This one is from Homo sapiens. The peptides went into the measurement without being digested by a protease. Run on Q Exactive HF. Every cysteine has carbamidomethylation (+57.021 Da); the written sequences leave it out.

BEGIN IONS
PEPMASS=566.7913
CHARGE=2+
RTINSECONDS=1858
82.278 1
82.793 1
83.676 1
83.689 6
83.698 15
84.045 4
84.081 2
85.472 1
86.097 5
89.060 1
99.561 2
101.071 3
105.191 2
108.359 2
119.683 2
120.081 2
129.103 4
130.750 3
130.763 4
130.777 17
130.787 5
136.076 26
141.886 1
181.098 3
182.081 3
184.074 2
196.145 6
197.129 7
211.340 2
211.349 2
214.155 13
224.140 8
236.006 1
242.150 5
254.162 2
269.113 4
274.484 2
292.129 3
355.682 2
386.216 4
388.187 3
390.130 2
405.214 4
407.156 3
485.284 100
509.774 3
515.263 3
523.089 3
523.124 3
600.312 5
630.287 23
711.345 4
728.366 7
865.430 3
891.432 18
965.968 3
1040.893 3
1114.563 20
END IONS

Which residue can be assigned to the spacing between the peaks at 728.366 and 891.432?
The match is tyrosine (Y): gap 163.066, residue mass 163.063.

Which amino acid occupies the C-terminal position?
V = valine.

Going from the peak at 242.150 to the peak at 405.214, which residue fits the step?
The spacing comes out at 163.064. That corresponds to tyrosine (Y), residue mass 163.063.

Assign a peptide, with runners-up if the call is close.
QLYQDPRNV
Confidence: near certain, 99%

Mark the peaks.
ion	m/z
imm. Q-NH3	84.05
imm. L/I	86.10
a(1)	101.07
imm. Y	136.08
a(2)	214.16
b(2)-H2O	224.14
b(2)	242.15
internal PR	254.16
internal YQ	292.13
y(6)-H2O²⁺	355.68
b(3)-NH3	388.19
b(3)	405.21
internal YQD	407.16
y(4)	485.28
b(4)-H2O	515.26
y(5)	600.31
b(5)-H2O	630.29
y(6)-NH3	711.35
y(6)	728.37
y(7)	891.43

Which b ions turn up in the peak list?
b2 and b3.

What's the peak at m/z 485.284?
Ion y(4) is the peak at m/z 485.284: the last 4 residues (PRNV), charge 1+.